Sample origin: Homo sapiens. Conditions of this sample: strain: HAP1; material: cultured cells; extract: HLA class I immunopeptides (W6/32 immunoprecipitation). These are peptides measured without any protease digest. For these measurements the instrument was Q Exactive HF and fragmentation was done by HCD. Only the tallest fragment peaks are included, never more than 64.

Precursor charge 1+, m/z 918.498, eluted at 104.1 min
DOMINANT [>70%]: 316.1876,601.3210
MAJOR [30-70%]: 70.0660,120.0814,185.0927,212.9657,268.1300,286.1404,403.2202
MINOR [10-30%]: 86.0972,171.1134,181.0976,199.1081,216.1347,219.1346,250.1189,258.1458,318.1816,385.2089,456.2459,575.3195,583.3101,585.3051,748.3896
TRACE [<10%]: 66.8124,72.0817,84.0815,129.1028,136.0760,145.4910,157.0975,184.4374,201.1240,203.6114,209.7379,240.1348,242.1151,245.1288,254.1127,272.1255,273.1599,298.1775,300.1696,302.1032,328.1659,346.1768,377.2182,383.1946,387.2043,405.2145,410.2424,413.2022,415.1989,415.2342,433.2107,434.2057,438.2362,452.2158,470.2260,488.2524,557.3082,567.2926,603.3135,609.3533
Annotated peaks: 219.1346: y2, 316.1876: y3, 403.2202: y4, 601.3210: y6, 748.3896: y7, 171.1134: b2, 318.1816: b3, 415.2342: b4, 603.3135: b6, 201.1240: y2-H2O, 298.1775: y3-H2O, 385.2089: y4-H2O, 583.3101: y6-H2O, 585.3051: b6-H2O, 575.3195: a6, 157.0975: SP-CO internal, 181.0976: PT-H2O internal, 185.0927: SP internal, 199.1081: PT internal, 245.1288: FP internal, 254.1127: SPS-H2O internal, 268.1300: PTS-H2O internal, 272.1255: SPS internal, 286.1404: PTS internal, 328.1659: FPT-H2O internal, 346.1768: FPT internal, 383.1946: PTSP internal, 433.2107: FPTS internal, 470.2260: PTSPS internal, 70.0660: immonium P, 86.0972: immonium L/I, 120.0814: immonium F
Plausible peptides:
1) GLFPTSPSL	0.99
Modified residues: none | Molecular formula: C43H67N9O13 | Monoisotopic mass: 917.4858 Da | Intensity explained: 76% | Bond coverage: 6 of 8 | Source protein: Transmembrane protein 201 (TMEM201, Q5SNT2) | Residues: 395-403 | Measured neutral mass: 917.491 Da | Residues the ladder does not order: G1-L2, S8-L9